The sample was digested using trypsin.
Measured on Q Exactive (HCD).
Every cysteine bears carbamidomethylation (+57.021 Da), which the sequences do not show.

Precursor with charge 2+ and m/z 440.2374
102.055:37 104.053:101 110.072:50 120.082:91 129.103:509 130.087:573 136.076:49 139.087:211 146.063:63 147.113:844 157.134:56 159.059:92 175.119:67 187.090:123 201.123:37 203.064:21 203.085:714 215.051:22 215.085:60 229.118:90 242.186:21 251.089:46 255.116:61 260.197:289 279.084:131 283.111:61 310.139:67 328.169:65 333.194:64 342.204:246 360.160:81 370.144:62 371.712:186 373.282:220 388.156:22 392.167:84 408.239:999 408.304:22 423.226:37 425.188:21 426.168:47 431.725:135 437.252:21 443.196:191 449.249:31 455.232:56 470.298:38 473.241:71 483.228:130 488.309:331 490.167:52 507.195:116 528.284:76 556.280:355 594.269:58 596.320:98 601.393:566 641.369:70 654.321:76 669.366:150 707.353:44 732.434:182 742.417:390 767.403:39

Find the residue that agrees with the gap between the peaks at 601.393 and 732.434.
The gap equals 131.041 and corresponds to methionine (M), which has a residue mass of 131.040.

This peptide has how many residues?
A total of 7 residues.

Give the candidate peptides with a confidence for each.
M[Oxidation]MLDLLK 0.95

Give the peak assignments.
147.113 y1 | 260.197 y2 | 373.282 y3 | 488.309 y4 | 601.393 y5 | 732.434 y6 | 279.084 b2 | 392.167 b3 | 507.195 b4 | 129.103 y1-H2O | 130.087 y1-NH3 | 242.186 y2-H2O | 470.298 y4-H2O | 215.085 b2-CH4SO | 328.169 b3-CH4SO | 443.196 b4-CH4SO | 556.280 b5-CH4SO | 669.366 b6-CH4SO | 251.089 a2 | 408.239 p-CH4SO++ | 431.725 p-NH3++ | 342.204 int(LDL) | 360.160 int(MLD) | 473.241 int(MLDL) | 104.053 imm M

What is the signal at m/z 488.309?
m/z: 488.309 | Ion: y4 | Description: the last 4 residues (DLLK), charge 1+

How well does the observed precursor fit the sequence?
Calc. m/z 440.2376, error -0.3 ppm.

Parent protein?
Programmed cell death protein 4 (PDCD4, Q98TX3, Gallus gallus), residues 380 to 386; number of other genes with the same peptide: 5.

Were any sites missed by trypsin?
None present.